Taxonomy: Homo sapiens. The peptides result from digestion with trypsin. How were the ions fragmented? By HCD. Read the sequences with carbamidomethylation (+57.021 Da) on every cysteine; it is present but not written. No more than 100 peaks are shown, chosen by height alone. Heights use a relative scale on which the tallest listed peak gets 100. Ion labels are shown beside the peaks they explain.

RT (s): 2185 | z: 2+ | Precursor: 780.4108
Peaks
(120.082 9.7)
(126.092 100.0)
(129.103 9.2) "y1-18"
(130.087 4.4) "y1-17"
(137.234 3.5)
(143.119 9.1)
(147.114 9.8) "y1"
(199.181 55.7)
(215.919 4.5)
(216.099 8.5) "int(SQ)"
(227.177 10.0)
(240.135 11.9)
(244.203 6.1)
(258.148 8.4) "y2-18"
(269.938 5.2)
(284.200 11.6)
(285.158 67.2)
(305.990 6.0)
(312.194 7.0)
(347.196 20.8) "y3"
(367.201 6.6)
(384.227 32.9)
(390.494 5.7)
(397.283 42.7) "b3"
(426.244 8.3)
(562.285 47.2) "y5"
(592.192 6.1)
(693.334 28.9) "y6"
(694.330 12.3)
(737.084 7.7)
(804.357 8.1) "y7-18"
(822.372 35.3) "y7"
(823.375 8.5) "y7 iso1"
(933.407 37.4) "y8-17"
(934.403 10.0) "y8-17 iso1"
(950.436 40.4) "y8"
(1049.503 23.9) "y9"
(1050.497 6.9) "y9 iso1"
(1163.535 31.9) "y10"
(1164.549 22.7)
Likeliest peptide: [Acetyl]-LIKNVQEMSQAEK 0.60 / LIK[Acetyl]NVQEMSQAEK 0.35
Positional isomers that this scan does not fully resolve.
Precursor neutral mass: 1558.807 Da